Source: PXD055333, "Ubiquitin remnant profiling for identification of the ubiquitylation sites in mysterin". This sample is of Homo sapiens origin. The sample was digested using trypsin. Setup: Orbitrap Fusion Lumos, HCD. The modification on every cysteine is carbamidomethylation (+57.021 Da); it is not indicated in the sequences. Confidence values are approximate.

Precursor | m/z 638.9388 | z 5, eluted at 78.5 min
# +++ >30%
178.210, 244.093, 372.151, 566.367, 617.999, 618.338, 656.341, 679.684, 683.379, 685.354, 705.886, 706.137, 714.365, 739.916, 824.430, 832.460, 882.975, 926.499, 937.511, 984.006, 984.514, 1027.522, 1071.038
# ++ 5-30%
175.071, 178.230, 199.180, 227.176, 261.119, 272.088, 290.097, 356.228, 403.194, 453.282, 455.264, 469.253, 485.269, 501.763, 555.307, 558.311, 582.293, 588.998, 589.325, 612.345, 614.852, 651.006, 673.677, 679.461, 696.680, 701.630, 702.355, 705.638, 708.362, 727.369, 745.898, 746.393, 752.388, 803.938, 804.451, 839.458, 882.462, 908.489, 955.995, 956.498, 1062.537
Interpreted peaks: {"y8^2+": 501.76, "y9^2+": 558.31, "y10^2+": 614.85, "y11^2+": 683.38, "y12^2+": 739.92, "y13^2+": 803.94, "y14^2+": 832.46, "y14^3+": 555.31, "y15^2+": 882.98, "y15^3+": 589.00, "y16^2+": 926.50, "y16^3+": 618.00, "y17^2+": 984.01, "y17^3+": 656.34, "y18^2+": 1027.52, "y18^3+": 685.35, "y19^2+": 1071.04, "y19^3+": 714.37, "b3": 244.09, "b4": 372.15, "b6": 582.29, "b7": 824.43, "b8": 937.51, "b8^2+": 469.25, "y8-H2O": 984.51, "y19-NH3^2+": 1062.54, "internal SS": 175.07, "internal II-CO": 199.18, "internal II": 227.18, "internal SSD-H2O": 272.09, "internal SSD": 290.10, "internal LK(gg)": 356.23, "internal PLK(gg)": 453.28, "internal PLK(gg)I": 566.37, "y16^3+ 13C": 618.34}
Proposed peptides:
#1 AGDQPLK(gg)IISSDSTGQLHLLMVNETRPR | 99%
Modifications: a diglycine remnant of ubiquitin on K7
Chemical formula: C135H228N42O45S
Calculated mass: 3189.6564 Da
Mass error: +0.4 ppm
Matched intensity: 65%
Bond coverage: 17 of 27
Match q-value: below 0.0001
Protein: Diphthine methyltransferase (DPH7, Q9BTV6)
Location: 157-184
Taxon: Homo sapiens
Order taken from the database: A1-D3, P5-L6, M21-R28